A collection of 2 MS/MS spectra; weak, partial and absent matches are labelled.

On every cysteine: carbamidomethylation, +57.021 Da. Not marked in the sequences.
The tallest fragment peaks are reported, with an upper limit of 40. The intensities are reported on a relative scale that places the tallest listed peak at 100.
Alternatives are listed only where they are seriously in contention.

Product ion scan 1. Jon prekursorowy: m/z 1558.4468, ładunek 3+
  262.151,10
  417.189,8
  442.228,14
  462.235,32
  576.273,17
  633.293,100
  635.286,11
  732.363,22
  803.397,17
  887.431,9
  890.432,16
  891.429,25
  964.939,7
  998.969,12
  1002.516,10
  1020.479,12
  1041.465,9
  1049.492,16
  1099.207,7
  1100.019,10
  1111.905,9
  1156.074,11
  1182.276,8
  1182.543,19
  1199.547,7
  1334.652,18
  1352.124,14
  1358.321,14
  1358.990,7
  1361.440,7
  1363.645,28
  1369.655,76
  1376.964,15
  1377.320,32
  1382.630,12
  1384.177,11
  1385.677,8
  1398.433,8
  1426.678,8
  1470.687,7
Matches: no confident match
Measured neutral mass: 4672.319 Da

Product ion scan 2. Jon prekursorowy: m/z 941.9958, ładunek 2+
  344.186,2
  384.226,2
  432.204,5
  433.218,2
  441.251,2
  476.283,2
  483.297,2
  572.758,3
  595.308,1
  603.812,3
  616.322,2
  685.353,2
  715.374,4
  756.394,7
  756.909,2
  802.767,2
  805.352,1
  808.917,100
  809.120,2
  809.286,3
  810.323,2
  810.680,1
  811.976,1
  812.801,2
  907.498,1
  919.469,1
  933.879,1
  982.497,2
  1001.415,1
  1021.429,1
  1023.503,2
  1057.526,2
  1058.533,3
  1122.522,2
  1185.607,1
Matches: not identified
Measured neutral mass: 1881.977 Da

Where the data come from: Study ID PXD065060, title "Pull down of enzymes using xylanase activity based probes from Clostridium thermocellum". Species: Acetivibrio thermocellus DSM 2360. Sample details: strain: DSM 2360; material: secretome; medium: MTC medium with cellobiose. Digested with trypsin. Mass spectrometer used: timsTOF HT.